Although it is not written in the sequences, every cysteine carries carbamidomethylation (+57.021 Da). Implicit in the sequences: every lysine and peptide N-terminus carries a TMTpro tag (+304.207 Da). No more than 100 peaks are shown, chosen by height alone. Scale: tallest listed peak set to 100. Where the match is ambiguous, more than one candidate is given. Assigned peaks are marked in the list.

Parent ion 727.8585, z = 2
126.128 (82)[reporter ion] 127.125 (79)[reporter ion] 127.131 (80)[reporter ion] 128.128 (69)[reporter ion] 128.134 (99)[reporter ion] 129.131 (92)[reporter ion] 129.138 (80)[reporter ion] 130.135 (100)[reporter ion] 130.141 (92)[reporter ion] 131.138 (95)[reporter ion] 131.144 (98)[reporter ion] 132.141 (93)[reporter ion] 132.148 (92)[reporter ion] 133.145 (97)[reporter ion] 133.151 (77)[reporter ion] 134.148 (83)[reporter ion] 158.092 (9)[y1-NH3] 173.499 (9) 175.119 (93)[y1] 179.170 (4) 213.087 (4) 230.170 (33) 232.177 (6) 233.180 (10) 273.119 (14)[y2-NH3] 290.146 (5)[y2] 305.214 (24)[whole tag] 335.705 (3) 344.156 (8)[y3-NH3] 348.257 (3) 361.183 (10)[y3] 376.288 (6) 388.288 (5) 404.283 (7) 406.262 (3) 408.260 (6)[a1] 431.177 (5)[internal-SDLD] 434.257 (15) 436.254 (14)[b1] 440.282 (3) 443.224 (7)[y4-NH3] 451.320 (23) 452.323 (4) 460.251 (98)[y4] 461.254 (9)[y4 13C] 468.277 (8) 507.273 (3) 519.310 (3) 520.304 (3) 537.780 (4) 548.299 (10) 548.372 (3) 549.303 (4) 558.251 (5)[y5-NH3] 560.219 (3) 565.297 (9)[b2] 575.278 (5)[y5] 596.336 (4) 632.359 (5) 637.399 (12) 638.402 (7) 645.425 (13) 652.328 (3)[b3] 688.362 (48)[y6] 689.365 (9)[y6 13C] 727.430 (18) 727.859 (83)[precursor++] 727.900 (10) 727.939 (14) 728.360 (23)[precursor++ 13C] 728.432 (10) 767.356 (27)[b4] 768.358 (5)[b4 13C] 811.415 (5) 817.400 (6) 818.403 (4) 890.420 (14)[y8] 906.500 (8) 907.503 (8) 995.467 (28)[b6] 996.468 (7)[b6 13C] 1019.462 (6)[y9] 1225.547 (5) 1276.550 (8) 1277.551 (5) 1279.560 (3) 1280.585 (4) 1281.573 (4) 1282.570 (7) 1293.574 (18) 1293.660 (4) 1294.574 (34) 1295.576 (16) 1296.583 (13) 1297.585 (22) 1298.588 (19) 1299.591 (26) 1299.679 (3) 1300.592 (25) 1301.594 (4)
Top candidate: MESDLDVADR (confidence 99%)
Elemental formula: C53[13C]7H100N14[15N]2O23S
Precursor mass error: -1.3 ppm
Matched intensity: 79%
From protein: Synaptosomal-associated protein 47 (Snap47, Q6P6S0)
Measured neutral mass: 1453.702 Da
Stretches of unproven order: none

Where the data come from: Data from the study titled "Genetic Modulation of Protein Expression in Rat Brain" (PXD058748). Material from Rattus norvegicus was analysed. The sample: material: whole brain. The peptides come from proteins digested with trypsin. Instrument = Orbitrap Fusion; fragmentation = HCD.